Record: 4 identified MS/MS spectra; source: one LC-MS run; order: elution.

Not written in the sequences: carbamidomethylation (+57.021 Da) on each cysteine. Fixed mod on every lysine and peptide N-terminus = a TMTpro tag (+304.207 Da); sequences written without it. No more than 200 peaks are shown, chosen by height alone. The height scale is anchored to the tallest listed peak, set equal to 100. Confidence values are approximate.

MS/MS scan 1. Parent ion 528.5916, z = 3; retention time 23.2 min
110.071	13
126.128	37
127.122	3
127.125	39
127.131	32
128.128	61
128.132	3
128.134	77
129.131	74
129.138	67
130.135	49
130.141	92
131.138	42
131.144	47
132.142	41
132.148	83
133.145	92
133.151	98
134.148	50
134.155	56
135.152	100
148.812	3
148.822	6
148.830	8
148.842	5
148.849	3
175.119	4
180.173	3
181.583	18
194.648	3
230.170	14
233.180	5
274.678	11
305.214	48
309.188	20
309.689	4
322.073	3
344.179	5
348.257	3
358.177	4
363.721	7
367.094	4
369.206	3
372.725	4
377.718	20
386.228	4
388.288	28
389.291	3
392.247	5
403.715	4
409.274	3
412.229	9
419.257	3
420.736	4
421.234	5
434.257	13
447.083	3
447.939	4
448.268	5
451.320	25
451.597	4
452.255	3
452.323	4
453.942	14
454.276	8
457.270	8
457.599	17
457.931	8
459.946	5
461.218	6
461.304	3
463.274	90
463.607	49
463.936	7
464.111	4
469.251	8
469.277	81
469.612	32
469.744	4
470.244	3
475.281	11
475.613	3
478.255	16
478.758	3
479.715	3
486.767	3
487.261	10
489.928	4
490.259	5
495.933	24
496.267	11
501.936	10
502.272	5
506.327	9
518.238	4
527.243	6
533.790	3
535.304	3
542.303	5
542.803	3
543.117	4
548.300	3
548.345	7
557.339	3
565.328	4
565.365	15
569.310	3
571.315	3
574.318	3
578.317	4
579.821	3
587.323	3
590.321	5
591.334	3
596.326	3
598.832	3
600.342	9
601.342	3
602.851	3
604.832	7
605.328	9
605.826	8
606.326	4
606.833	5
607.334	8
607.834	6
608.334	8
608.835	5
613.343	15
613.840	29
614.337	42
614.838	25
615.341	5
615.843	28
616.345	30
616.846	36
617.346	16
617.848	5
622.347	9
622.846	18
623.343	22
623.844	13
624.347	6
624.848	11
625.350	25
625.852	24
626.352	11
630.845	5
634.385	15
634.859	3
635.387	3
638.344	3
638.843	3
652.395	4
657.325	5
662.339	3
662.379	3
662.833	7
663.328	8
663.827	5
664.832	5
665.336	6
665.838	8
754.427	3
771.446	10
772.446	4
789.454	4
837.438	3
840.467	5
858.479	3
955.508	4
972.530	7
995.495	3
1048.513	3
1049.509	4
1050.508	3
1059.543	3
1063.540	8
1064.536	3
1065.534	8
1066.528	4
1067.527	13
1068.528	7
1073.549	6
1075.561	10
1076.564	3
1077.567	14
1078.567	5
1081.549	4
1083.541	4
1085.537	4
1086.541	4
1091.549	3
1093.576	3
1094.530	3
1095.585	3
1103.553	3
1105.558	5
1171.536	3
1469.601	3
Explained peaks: 110.071 imm(H) | 126.128 tag reporter | 127.122 tag reporter | 127.125 tag reporter | 127.131 tag reporter | 128.128 tag reporter | 128.132 tag reporter | 128.134 tag reporter | 129.131 tag reporter | 129.138 tag reporter | 130.135 tag reporter | 130.141 tag reporter | 131.138 tag reporter | 131.144 tag reporter | 132.142 tag reporter | 132.148 tag reporter | 133.145 tag reporter | 133.151 tag reporter | 134.148 tag reporter | 134.155 tag reporter | 135.152 tag reporter | 274.678 b2^2+ | 305.214 intact tag | 309.188 b3-H3PO4^2+ | 309.689 b3-H3PO4^2+ iso1 | 358.177 b3^2+ | 377.718 b4-H3PO4^2+ | 386.228 y4-H3PO4^2+ | 392.247 b1 | 451.320 y1 | 452.323 y1 iso1 | 461.218 b5-H3PO4^2+ | 495.933 p-H3PO4^3+ | 496.267 p-H3PO4^3+ iso1 | 518.238 b6-H3PO4^2+ | 548.345 b2 | 565.365 y2 | 634.385 y3-H3PO4 | 635.387 y3-H3PO4 iso1 | 754.427 b4-H3PO4 | 771.446 y4-H3PO4 | 772.446 y4-H3PO4 iso1
Putative peptide: SRS[Phospho]HS[Phospho]NK (99%)
Modifications: phosphorylation on S3 and phosphorylation on S5
Organism: Plasmodium falciparum
Observed mass: 1582.753 Da

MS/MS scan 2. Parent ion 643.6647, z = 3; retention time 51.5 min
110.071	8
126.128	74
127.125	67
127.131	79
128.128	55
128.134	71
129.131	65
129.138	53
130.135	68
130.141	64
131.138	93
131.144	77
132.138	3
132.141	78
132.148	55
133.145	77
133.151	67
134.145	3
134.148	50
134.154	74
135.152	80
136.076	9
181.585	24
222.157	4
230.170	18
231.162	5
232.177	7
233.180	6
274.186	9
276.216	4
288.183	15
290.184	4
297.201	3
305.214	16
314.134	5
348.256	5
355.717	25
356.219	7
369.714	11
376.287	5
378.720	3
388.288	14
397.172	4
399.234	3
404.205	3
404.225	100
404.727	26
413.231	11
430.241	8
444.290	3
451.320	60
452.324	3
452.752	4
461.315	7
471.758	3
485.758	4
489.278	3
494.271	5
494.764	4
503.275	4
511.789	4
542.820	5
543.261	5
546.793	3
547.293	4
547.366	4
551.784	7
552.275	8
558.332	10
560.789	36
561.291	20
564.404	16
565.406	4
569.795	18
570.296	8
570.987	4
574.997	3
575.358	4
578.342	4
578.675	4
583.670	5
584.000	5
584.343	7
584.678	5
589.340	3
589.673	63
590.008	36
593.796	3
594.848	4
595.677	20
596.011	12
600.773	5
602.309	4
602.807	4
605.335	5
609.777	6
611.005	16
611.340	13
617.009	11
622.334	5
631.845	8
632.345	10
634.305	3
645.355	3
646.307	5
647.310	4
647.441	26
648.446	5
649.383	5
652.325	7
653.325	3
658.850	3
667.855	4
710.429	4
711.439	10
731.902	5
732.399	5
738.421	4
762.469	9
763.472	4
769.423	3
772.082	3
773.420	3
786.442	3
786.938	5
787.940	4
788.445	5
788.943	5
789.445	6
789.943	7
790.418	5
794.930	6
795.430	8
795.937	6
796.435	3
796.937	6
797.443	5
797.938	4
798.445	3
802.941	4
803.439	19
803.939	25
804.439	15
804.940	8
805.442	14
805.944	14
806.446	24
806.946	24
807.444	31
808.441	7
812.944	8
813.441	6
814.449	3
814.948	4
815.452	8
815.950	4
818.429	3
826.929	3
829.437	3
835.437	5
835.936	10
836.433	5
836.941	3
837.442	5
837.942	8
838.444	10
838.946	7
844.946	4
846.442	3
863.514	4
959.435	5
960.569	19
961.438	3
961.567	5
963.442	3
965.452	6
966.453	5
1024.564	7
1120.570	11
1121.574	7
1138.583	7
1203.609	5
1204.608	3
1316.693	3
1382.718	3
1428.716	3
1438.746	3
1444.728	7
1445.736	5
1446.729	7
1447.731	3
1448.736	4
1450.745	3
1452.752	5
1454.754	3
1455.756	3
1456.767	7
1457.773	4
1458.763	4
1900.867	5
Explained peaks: 126.128 tag reporter | 127.125 tag reporter | 127.131 tag reporter | 128.128 tag reporter | 128.134 tag reporter | 129.131 tag reporter | 129.138 tag reporter | 130.135 tag reporter | 130.141 tag reporter | 131.138 tag reporter | 131.144 tag reporter | 132.138 tag reporter | 132.141 tag reporter | 132.148 tag reporter | 133.145 tag reporter | 133.151 tag reporter | 134.145 tag reporter | 134.148 tag reporter | 134.154 tag reporter | 135.152 tag reporter | 136.076 imm(Y) | 231.162 b1^2+ | 288.183 b2^2+ | 305.214 intact tag | 314.134 PTD internal | 369.714 b3^2+ | 404.225 b4-H3PO4^2+ | 404.727 b4-H3PO4^2+ iso1 | 451.320 y1 | 452.324 y1 iso1 | 452.752 b5-H3PO4^2+ | 461.315 b1 | 503.275 b6-H3PO4^2+ | 543.261 b6-H2O^2+ | 547.293 y7-H3PO4^2+ | 547.366 a2 | 558.332 b2-NH3 | 560.789 b7-H3PO4^2+ | 561.291 b7-H3PO4^2+ iso1 | 564.404 y2 | 565.406 y2 iso1 | 575.358 b2 | 600.773 b7-H2O^2+ | 609.777 b7^2+ | 611.005 p-H3PO4^3+ | 611.340 p-H3PO4^3+ iso1 | 622.334 p-CH4SO^3+ | 634.305 b8-H3PO4^2+ | 647.441 y3-CH4SO | 648.446 y3-CH4SO iso1 | 710.429 a3 | 711.439 y3 | 738.421 b3 | 762.469 y4-CH4SO | 763.472 y4-CH4SO iso1 | 807.444 b4-H3PO4 | 808.441 b4-H3PO4 iso1 | 863.514 y5-CH4SO | 960.569 y6-CH4SO | 961.567 y6-CH4SO iso1 | 1024.564 y6 | 1120.570 b7-H3PO4 | 1121.574 b7-H3PO4 iso1
Putative peptide: RNYS[Phospho]PTDM[Oxidation]IK (99%)
Modifications: phosphorylation on S4 and oxidation on M8
Organism: Plasmodium falciparum
Observed mass: 1927.972 Da

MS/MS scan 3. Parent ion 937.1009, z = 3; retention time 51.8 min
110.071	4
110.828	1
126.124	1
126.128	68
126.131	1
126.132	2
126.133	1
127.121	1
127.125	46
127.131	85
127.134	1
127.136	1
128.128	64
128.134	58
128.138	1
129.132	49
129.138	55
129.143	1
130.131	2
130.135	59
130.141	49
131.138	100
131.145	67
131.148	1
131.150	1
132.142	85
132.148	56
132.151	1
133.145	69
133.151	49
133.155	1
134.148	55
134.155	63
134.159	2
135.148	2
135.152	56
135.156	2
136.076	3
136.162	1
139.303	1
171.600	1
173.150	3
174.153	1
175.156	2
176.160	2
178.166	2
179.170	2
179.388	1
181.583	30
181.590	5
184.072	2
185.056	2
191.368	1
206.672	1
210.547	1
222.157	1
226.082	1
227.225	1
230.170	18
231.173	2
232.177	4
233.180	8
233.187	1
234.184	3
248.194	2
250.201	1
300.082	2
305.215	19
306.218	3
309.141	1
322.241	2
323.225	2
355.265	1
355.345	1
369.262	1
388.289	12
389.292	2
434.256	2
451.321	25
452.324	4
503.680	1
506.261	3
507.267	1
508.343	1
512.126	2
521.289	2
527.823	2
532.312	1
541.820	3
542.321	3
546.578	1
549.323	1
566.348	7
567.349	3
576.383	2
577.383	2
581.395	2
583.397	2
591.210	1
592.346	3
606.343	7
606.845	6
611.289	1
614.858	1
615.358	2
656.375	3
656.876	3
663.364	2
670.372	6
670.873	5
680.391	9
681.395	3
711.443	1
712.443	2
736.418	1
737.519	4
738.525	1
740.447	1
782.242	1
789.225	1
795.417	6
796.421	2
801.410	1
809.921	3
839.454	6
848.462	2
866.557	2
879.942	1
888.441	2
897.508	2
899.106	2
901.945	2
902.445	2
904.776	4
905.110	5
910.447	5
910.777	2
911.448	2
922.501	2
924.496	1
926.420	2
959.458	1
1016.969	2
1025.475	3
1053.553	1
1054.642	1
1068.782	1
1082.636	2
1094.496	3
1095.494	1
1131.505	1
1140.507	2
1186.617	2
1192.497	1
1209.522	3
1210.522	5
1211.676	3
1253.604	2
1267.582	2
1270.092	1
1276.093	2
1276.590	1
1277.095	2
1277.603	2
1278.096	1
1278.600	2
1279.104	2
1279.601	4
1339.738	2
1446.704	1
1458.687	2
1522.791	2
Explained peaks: 126.124 tag reporter | 126.128 tag reporter | 126.131 tag reporter | 126.132 tag reporter | 126.133 tag reporter | 127.121 tag reporter | 127.125 tag reporter | 127.131 tag reporter | 127.134 tag reporter | 127.136 tag reporter | 128.128 tag reporter | 128.134 tag reporter | 128.138 tag reporter | 129.132 tag reporter | 129.138 tag reporter | 129.143 tag reporter | 130.131 tag reporter | 130.135 tag reporter | 130.141 tag reporter | 131.138 tag reporter | 131.145 tag reporter | 131.148 tag reporter | 131.150 tag reporter | 132.142 tag reporter | 132.148 tag reporter | 132.151 tag reporter | 133.145 tag reporter | 133.151 tag reporter | 133.155 tag reporter | 134.148 tag reporter | 134.155 tag reporter | 134.159 tag reporter | 135.148 tag reporter | 135.152 tag reporter | 135.156 tag reporter | 136.076 imm(Y) | 305.215 intact tag | 306.218 intact tag iso1 | 369.262 b1^2+ | 451.321 y1 | 452.324 y1 iso1 | 541.820 b4^2+ | 542.321 b4^2+ iso1 | 549.323 y2-NH3 | 566.348 y2 | 567.349 y2 iso1 | 606.343 b5^2+ | 606.845 b5^2+ iso1 | 663.364 y3-NH3 | 670.372 b6^2+ | 670.873 b6^2+ iso1 | 680.391 y3 | 681.395 y3 iso1 | 737.519 b1 | 738.525 b1 iso1 | 795.417 y4 | 796.421 y4 iso1 | 866.557 b2 | 910.447 y5 | 911.448 y5 iso1 | 1025.475 y6 | 1054.642 a4 | 1082.636 b4 | 1094.496 y7-H3PO4 | 1095.494 y7-H3PO4 iso1 | 1209.522 y8-H3PO4 | 1211.676 b5 | 1339.738 b6
Putative peptide: KESEEQYDS[Phospho]DDDNDK (95%)
Modifications: phosphorylation on S9
Organism: Plasmodium falciparum
Observed mass: 2808.281 Da

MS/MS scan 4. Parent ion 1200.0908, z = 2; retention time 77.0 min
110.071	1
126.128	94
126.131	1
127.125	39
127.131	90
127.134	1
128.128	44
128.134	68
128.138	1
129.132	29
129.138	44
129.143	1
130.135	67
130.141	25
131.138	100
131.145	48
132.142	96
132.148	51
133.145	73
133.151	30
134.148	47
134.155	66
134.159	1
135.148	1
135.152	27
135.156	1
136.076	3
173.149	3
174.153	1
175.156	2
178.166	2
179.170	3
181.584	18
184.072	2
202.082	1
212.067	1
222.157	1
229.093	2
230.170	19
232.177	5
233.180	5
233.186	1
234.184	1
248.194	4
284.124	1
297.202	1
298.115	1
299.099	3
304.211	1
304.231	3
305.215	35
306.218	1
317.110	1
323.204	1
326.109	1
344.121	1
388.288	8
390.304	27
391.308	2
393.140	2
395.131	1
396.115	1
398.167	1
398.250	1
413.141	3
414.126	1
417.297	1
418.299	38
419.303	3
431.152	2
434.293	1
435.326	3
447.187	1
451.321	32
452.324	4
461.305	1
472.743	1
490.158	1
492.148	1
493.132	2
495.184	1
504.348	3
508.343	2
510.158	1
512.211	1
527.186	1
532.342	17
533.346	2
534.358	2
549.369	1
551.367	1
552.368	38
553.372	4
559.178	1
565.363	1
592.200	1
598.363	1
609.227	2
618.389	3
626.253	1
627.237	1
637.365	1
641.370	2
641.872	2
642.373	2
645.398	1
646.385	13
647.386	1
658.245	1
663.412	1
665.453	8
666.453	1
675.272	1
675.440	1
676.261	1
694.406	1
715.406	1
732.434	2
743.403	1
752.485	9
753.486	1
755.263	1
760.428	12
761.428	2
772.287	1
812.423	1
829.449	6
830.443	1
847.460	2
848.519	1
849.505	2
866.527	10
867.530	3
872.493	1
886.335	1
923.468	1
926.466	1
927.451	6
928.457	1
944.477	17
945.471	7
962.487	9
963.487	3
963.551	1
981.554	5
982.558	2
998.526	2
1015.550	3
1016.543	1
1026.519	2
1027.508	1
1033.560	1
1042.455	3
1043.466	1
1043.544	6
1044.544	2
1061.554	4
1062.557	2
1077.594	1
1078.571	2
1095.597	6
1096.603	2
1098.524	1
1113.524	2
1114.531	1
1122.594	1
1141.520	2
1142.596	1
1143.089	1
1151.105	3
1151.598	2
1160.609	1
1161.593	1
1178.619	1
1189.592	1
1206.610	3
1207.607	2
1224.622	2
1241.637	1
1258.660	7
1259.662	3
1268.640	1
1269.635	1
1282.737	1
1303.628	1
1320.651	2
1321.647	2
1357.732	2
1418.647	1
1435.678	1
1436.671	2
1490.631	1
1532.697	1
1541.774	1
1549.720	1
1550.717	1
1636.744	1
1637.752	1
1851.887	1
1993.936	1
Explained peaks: 126.128 tag reporter | 126.131 tag reporter | 127.125 tag reporter | 127.131 tag reporter | 127.134 tag reporter | 128.128 tag reporter | 128.134 tag reporter | 128.138 tag reporter | 129.132 tag reporter | 129.138 tag reporter | 129.143 tag reporter | 130.135 tag reporter | 130.141 tag reporter | 131.138 tag reporter | 131.145 tag reporter | 132.142 tag reporter | 132.148 tag reporter | 133.145 tag reporter | 133.151 tag reporter | 134.148 tag reporter | 134.155 tag reporter | 134.159 tag reporter | 135.148 tag reporter | 135.152 tag reporter | 135.156 tag reporter | 136.076 imm(Y) | 184.072 NS-H2O internal | 202.082 NS internal | 229.093 NN internal | 299.099 DNS-H2O internal | 305.215 intact tag | 306.218 intact tag iso1 | 317.110 DNS internal | 344.121 NDN internal | 390.304 a1 | 391.308 a1 iso1 | 393.140 YND internal | 418.299 b1 | 419.303 b1 iso1 | 431.152 NDNS internal | 434.293 y1-NH3 | 451.321 y1 | 452.324 y1 iso1 | 504.348 a2 | 532.342 b2 | 533.346 b2 iso1 | 534.358 y2-H2O | 552.368 y2 | 553.372 y2 iso1 | 618.389 a3 | 646.385 b3 | 647.386 b3 iso1 | 665.453 y3 | 666.453 y3 iso1 | 732.434 a4 | 743.403 b4-NH3 | 752.485 y4 | 753.486 y4 iso1 | 760.428 b4 | 761.428 b4 iso1 | 829.449 b5-H3PO4 | 848.519 y5-H2O | 849.505 y5-NH3 | 866.527 y5 | 867.530 y5 iso1 | 944.477 b6-H3PO4 | 963.551 y6-H2O | 981.554 y6 | 982.558 y6 iso1 | 1042.455 b6 | 1043.466 b6 iso1 | 1043.544 b7-H3PO4 | 1044.544 b7-H3PO4 iso1 | 1077.594 y7-H2O | 1078.571 y7-NH3 | 1095.597 y7 | 1096.603 y7 iso1 | 1113.524 a7 | 1114.531 a7 iso1 | 1141.520 b7 | 1151.105 p-H3PO4^2+ | 1151.598 p-H3PO4^2+ iso1 | 1206.610 b8-H3PO4 | 1207.607 b8-H3PO4 iso1 | 1241.637 y8-NH3 | 1258.660 y8 | 1259.662 y8 iso1 | 1320.651 b9-H3PO4 | 1321.647 b9-H3PO4 iso1 | 1357.732 y9 | 1435.678 b10-H3PO4 | 1436.671 b10-H3PO4 iso1 | 1541.774 y11-H3PO4 | 1549.720 b11-H3PO4 | 1550.717 b11-H3PO4 iso1 | 1636.744 b12-H3PO4 | 1637.752 b12-H3PO4 iso1
Putative peptide: INNNS[Phospho]DVYNDNSITK (99%)
Modifications: phosphorylation on S5
Organism: Plasmodium falciparum
Observed mass: 2398.167 Da

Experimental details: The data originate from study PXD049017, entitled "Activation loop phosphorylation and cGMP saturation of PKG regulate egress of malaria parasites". Sample: Plasmodium falciparum 3D7. Saponin-lysed schizonts, urea extraction, LysC/trypsin digestion, TMTpro 18-plex labelling, SMOAC (TiO2 and Fe-NTA) phosphopeptide enrichment, high-pH reversed-phase fractionation; nanoLC on 50 cm EASY-Spray column, Orbitrap DDA with HCD MS2 and SPS MS3. The sample: strain: 3D7; material: schizonts; treatment: compound 2 for 2 h then washout for 15 min; extract: phosphopeptides (SMOAC TiO2 and Fe-NTA), high pH reversed-phase fraction; tmt mix: PKG-GFP control, pkg T695A and pkg T695E lines (rapamycin treated), 3 biological x 2 technical replicates; fraction: 4. Proteolysis: trypsin. Instrument and fragmentation method: Orbitrap Eclipse, HCD.